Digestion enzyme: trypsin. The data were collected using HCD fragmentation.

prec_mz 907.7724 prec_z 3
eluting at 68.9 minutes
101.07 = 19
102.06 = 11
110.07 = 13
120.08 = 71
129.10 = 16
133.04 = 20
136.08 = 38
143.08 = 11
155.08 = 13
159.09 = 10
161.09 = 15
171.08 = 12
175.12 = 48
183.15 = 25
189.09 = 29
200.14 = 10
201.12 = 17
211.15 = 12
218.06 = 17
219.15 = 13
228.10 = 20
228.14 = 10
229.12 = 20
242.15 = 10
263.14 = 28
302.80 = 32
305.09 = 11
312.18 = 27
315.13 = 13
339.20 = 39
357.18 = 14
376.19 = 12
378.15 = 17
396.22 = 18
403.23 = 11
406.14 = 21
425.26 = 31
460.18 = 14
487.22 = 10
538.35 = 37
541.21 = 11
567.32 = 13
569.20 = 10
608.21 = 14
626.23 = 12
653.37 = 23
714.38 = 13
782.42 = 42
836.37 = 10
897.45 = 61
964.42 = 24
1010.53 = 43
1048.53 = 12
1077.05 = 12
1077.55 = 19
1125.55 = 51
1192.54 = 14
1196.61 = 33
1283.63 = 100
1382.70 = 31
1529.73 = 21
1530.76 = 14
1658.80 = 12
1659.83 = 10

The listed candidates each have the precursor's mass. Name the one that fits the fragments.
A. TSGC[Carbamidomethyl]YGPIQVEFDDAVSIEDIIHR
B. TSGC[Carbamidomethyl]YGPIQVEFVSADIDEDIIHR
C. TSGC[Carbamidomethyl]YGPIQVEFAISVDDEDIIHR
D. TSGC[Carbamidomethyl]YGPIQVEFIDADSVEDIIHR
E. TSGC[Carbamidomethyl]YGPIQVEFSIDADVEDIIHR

B, i.e. TSGC[Carbamidomethyl]YGPIQVEFVSADIDEDIIHR. b and y ions matched: 18 for A, 22 for B, 19 for C, 18 for D and 18 for E.

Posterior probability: 99%
Fragment matches: 175.12 -> y1; 312.18 -> y2; 425.26 -> y3; 538.35 -> y4; 653.37 -> y5; 782.42 -> y6; 897.45 -> y7; 1010.53 -> y8; 1125.55 -> y9; 1196.61 -> y10; 1283.63 -> y11; 1382.70 -> y12; 1658.80 -> y14; 1048.53 -> y18++; 1077.05 -> y19++; 189.09 -> b2; 406.14 -> b4; 569.20 -> b5; 626.23 -> b6; 836.37 -> b8; 964.42 -> b9; 1192.54 -> b11; 171.08 -> b2-H2O; 228.10 -> b3-H2O; 608.21 -> b6-H2O; 161.09 -> a2; 378.15 -> a4; 541.21 -> a5; 155.08 -> internal GP; 183.15 -> internal PI-CO; 200.14 -> internal QV-CO; 201.12 -> internal VE-CO; 211.15 -> internal PI; 218.06 -> internal GC[Carbamidomethyl]; 228.14 -> internal QV; 229.12 -> internal VE; 242.15 -> internal IQ; 305.09 -> internal SGC[Carbamidomethyl]; 339.20 -> internal PIQ; 357.18 -> internal QVE; 376.19 -> internal VEF; 396.22 -> internal GPIQ; 567.32 -> internal PIQVE; 714.38 -> internal PIQVEF; 101.07 -> Q immonium; 102.06 -> E immonium; 110.07 -> H immonium; 120.08 -> F immonium; 133.04 -> C(cam) immonium; 136.08 -> Y immonium; 1077.55 -> y19++ 13C